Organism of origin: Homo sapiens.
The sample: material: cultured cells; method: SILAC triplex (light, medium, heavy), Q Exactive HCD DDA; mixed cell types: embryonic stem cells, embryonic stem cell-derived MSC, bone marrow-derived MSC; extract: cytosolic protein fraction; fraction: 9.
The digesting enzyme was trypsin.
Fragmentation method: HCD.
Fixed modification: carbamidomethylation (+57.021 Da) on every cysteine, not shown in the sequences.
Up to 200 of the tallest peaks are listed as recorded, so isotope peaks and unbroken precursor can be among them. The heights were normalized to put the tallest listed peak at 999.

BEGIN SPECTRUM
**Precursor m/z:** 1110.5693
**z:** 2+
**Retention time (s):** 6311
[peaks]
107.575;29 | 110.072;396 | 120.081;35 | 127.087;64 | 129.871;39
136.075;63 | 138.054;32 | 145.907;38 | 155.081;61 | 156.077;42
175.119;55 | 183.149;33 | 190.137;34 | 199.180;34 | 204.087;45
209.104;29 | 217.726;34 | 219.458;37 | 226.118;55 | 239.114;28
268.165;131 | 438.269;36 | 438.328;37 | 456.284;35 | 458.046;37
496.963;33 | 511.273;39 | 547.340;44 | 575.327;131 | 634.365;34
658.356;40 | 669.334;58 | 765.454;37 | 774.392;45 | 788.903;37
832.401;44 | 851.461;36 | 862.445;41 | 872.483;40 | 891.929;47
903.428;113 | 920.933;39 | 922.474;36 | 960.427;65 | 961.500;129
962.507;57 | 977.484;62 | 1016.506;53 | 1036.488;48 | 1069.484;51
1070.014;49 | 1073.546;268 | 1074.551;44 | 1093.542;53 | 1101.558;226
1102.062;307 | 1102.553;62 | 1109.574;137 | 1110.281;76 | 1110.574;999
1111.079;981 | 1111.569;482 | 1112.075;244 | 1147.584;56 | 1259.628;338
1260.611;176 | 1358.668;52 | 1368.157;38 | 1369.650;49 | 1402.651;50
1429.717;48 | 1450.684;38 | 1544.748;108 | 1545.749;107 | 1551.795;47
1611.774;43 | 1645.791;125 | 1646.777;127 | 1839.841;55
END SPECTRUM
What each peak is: 175.119 [y1+ +R], 511.273 [y4+ +AHQ], 669.334 [y6+ +SA], 832.401 [y7+ +Y], 903.428 [y8+ +A], 1016.506 [y9+ +L], 1073.546 [y10+ +G], 1259.628 [y11+ +W], 1358.668 [y12+ +V], 1429.717 [y13+ +A], 1544.748 [y14+ +D], 1645.791 [y15+ +T], 891.929 [y16++ +H], 155.081 [b2+ +GP], 268.165 [b3+ +L], 438.269 [b5+ +LG], 575.327 [b6+ +H], 862.445 [b9+ +TDA], 961.500 [b10+ +V], 1147.584 [b11+ +W], 1551.795 [b15+], 658.356 [b7-H2O+], 127.087 [a2+], 1101.558 [p-H2O++], 209.104 [int(AH)], 239.114 [int(HT)], 110.072 [imm H], 136.075 [imm Y], 962.507 [b10+ isotope], 1074.551 [y10+ isotope], 1102.062 [p-H2O++ isotope], 1545.749 [y14+ isotope]
Potential peptides:
- GPLLGHTDAVWGLAYSAAHQR (prob. 0.99)
Formula: C100H150N30O28
Monoisotopic mass: 2219.1236 Da
Precursor error: +0.2 ppm
Explained intensity: 41%
Backbone bonds with an ion: 15 of 20
From protein: Striatin (STRN, O43815)
Order not shown by the fragments: G1-P2, L4-G5, S16-A17, A18-Q20